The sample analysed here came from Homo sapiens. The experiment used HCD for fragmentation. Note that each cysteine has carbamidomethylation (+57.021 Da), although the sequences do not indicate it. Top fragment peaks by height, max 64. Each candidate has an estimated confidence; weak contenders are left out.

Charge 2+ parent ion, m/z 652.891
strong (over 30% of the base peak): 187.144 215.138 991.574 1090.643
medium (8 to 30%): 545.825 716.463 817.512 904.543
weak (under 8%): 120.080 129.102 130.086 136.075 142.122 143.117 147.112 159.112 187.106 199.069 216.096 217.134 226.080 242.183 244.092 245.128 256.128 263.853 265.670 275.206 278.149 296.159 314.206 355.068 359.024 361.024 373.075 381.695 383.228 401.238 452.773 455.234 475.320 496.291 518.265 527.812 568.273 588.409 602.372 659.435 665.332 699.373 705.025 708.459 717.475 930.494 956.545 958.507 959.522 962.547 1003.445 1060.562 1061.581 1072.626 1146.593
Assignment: TIVSSTGALSLKK [near certain, 99%]
PTMs: none
Theoretical neutral mass: 1303.7711 Da
Source protein: Dihydrolipoyl dehydrogenase, mitochondrial (DLD, P09622)
Position in protein: 199-211
Stretches of unproven order: G7-A8, S10-L11
Ion assignments: 129.102 = y1-H2O | 130.086 = y1-NH3 | 147.112 = y1 | 159.112 = internal-VS-CO | 187.106 = internal-VS | 187.144 = a2 | 215.138 = b2 | 242.183 = internal-LK | 275.206 = y2 | 314.206 = b3 | 383.228 = b4-H2O | 401.238 = b4 | 452.773 = y9++ | 475.320 = y4 | 496.291 = y10++ | 545.825 = y11++ | 588.409 = y5 | 602.372 = y12++ | 716.463 = y7 | 817.512 = y8 | 904.543 = y9 | 991.574 = y10 | 1072.626 = y11-H2O | 1090.643 = y11